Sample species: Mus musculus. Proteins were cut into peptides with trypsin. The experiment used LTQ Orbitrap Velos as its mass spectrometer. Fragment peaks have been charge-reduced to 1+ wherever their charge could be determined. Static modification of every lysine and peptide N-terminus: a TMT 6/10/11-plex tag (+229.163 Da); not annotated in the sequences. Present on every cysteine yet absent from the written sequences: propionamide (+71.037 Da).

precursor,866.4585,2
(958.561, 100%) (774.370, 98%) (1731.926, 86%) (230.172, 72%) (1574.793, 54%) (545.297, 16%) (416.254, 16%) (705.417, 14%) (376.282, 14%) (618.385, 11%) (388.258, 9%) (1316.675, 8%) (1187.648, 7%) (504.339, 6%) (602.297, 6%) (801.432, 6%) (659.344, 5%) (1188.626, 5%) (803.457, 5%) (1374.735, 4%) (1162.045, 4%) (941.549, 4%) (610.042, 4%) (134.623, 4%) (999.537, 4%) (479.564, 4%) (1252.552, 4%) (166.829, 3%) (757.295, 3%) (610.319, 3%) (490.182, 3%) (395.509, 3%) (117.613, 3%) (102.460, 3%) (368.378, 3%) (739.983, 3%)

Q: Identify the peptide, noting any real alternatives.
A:
#1 WEGGDPGVSNQK (99%)

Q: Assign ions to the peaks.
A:
- 958.561: y7
- 774.370: b5
- 1731.926: prec
- 230.172: tag ion
- 545.297: b2
- 416.254: b1
- 705.417: y4
- 376.282: y1
- 618.385: y3
- 388.258: a1
- 1316.675: y11
- 504.339: y2
- 659.344: b4

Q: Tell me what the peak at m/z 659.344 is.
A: At m/z 659.344: b4, corresponding to the first 4 residues (WEGG), charge 1+.

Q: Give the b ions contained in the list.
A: b1, b2, b4 and b5.